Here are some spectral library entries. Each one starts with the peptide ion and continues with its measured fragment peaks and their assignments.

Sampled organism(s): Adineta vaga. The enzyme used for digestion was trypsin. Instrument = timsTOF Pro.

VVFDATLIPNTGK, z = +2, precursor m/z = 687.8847
362.171 45 VFD internal
417.178 73
419.228 43 y4
433.208 65 VFDA internal
498.253 99
499.250 62 y5-NH3
512.250 38
516.249 54
516.279 999 y5
530.266 52
532.279 40 b5
534.260 41
548.276 91
615.316 59 b6-H2O
629.329 42
629.363 265 y6
633.326 54 b6
643.345 48
647.343 95
661.357 35
718.418 36
728.398 121 b7-H2O
742.447 262 y7
755.335 32
843.495 367 y8
878.542 32
914.533 169 y9
995.515 46
1011.548 65 y10-H2O
1029.558 250 y10
1078.626 44
1141.616 39
1158.614 71 y11-H2O
1176.622 109 y11
1177.632 169
1216.682 64
1228.548 49
1356.750 53
1376.661 118
1377.704 74
Certainty: 99%

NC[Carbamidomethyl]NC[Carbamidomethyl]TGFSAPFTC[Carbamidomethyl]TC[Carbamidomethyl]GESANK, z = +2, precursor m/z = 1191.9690
549.153 15 b4
650.200 14 b5
707.222 25 b6
765.320 15 y7
836.265 18
854.295 21 b7
866.367 13 y8
924.303 11 b8-NH3
941.317 22 b8
977.317 11
994.356 26 b9-H2O
1012.363 45 b9
1026.386 19 y9
1127.449 16 y10
1185.509 11
1371.570 36 y12
2108.850 16 y19
2277.136 16
2365.899 52
2382.058 71
2382.921 999 precursor
3577.122 10
5000.000 57
Certainty: 99%

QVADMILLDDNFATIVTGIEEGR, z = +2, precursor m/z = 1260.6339
282.164 12
347.171 16
396.193 15 b4-H2O
416.208 17
449.208 12
490.225 65 y4
528.209 23 b5-NH3
530.267 18
543.300 14
545.240 42 b5
630.327 16 a6
641.298 48 b6-NH3
658.323 69 b6
660.328 62 y6
660.348 21
737.380 11
743.409 30 a7
755.388 11
761.379 162 y7
771.399 31
771.413 48 b7
789.401 16
810.397 21 y15-NH3++
860.443 118 y8
884.497 48 b8
943.402 12
973.529 47 y9
999.508 16 b9
1073.549 19
1076.583 14
1114.533 13 b10
1145.624 31 y11
1225.289 19
1252.170 13
1263.196 46
1743.818 30
2501.247 175
2519.103 65
2520.257 999 precursor
5000.000 128
Certainty: 99%